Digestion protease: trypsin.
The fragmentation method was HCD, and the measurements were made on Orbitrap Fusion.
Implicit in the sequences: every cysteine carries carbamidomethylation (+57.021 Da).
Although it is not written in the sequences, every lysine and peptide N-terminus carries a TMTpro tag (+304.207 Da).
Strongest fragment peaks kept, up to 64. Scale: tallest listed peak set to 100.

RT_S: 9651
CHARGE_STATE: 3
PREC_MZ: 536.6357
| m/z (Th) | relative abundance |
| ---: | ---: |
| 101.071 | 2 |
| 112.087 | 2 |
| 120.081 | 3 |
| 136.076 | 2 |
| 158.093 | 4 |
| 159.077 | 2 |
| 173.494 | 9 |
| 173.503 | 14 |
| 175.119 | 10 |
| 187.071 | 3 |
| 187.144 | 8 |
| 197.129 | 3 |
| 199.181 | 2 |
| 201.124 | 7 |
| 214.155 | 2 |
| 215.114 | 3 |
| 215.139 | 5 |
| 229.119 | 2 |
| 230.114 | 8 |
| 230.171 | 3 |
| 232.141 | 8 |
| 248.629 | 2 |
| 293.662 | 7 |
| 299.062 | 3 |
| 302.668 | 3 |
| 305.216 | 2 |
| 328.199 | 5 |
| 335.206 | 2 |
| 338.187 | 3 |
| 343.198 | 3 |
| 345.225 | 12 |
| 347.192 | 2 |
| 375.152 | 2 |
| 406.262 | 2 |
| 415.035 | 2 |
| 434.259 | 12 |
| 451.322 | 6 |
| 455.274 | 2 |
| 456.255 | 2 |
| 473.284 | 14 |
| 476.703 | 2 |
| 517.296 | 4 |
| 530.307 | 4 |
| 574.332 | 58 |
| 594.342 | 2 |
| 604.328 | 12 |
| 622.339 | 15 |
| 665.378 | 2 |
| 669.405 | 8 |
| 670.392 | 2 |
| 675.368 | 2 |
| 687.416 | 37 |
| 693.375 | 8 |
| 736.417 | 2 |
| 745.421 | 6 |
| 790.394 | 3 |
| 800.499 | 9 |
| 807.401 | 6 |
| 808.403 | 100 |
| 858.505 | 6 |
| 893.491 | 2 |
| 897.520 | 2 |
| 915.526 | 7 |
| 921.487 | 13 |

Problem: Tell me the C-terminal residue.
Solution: Arginine (R)

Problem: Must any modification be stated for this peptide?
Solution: No, there is none to report.

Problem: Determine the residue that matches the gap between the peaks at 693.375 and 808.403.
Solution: The interval measures 115.028 and matches aspartate (D), residue mass 115.027.

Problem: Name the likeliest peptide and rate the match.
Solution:
- ETSADILTQIGR, probability 99%

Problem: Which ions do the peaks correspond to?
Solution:
175.119 y(1)
232.141 y(2)
345.225 y(3)
473.284 y(4)
574.332 y(5)
687.416 y(6)
800.499 y(7)
915.526 y(8)
434.259 b(1)
622.339 b(3)
693.375 b(4)
808.403 b(5)
921.487 b(6)
158.093 y(1)-NH3
215.114 y(2)-NH3
328.199 y(3)-NH3
455.274 y(4)-H2O
456.255 y(4)-NH3
669.405 y(6)-H2O
670.392 y(6)-NH3
335.206 y(6)-H2O++
897.520 y(8)-H2O
517.296 b(2)-H2O
604.328 b(3)-H2O
675.368 b(4)-H2O
790.394 b(5)-H2O
406.262 a(1)
594.342 a(3)
665.378 a(4)
893.491 a(6)
159.077 internal SA
187.071 internal AD
187.144 internal LT-CO
197.129 internal LT-H2O
201.124 internal DI-CO
215.139 internal LT
229.119 internal DI
230.114 internal TQ
343.198 internal LTQ
375.152 internal TSAD
101.071 Q immonium
112.087 R-NH3 immonium
305.216 tag ion

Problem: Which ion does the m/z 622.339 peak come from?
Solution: The signal at m/z 622.339 corresponds to b(3), namely the first 3 residues (ETS), charge 1+.

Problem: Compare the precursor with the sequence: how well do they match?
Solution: Theoretical m/z = 536.6356, thus error = +0.1 ppm.

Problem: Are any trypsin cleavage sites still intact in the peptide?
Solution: None present.